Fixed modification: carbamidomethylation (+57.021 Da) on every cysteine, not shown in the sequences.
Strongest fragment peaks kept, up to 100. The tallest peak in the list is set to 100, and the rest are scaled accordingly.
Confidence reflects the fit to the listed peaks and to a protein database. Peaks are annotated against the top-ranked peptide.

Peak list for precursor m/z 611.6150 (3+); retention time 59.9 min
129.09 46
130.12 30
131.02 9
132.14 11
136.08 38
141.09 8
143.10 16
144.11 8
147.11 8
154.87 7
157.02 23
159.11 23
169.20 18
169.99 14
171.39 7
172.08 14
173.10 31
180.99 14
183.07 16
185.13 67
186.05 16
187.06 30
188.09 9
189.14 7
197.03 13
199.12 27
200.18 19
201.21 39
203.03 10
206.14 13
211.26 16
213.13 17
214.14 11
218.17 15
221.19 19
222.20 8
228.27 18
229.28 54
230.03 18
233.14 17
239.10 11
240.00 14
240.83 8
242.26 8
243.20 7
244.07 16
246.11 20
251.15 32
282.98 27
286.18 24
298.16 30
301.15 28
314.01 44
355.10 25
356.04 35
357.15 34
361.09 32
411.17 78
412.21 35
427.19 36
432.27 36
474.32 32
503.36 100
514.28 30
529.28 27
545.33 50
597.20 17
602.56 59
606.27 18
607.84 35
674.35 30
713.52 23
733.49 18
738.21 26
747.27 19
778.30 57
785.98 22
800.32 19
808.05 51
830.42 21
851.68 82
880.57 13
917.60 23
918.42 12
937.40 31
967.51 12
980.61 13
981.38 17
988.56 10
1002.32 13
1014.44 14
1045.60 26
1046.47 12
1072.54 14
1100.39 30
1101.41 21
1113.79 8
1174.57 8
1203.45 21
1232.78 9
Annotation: 136.08: immonium Y; 173.10: y3^2; 246.11: y2; 251.15: a2; 432.27: y4; 503.36: y5; 602.56: y6; 713.52: y12^2; 733.49: y7; 778.30: y13^2; 851.68: y14^2; 937.40: b7; 1100.39: b8; 1101.41: b8 isotope
Sequence: MFEDREEYMVASVAR
Probability: 0.99
Not ruled out: none in contention
Elemental formula: C78H121N21O26S2
Share of listed intensity explained: 24%
From protein: acyl-CoA oxidase (MSMEG_4474, A0R0Q9)
Residues: 497-511
Neutral mass: 1831.823 Da

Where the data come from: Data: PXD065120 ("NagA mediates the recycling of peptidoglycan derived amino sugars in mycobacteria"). Material from Mycolicibacterium smegmatis was analysed. Experimental condition: material: whole cells; medium: Middlebrook 7H9; time: mid-exponential phase (OD600 0.8); genotype: wild type. Digestion of the proteins employed trypsin. Instrument for these spectra: Orbitrap Fusion. MS2 resolution: low (0.5 m/z tolerance).